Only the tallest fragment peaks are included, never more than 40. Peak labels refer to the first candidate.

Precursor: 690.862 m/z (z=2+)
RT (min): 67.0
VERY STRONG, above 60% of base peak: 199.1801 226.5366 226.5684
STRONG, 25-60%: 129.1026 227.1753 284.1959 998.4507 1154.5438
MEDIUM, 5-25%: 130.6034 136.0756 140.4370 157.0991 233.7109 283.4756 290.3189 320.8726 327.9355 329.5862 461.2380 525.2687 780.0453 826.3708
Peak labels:
| m/z | ion |
|---|---|
| 129.1026 | y1-18 |
| 136.0756 | imm Y |
| 199.1801 | a2 |
| 227.1753 | b2 |
| 284.1959 | b3 |
| 525.2687 | y4 |
| 826.3708 | y6 |
| 998.4507 | y8 |
| 1154.5438 | y10 |
Likeliest peptide: IIGVTAWDSYQK
Confidence: 90%
Runners-up: none
Elemental formula: C64H97N15O19
Calculated monoisotopic mass: 1379.7085 Da
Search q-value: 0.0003
From protein: ABC transporter substrate-binding protein (CBS1_02065, A0ABX5QQP1)
Protein positions: 67-78
Protein's organism: Fervidobacterium changbaicum

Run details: Species sampled: Fervidobacterium changbaicum. The sample: strain: CBS-1; genome: CP026721. Protease: trypsin. Run on Orbitrap Exploris 480.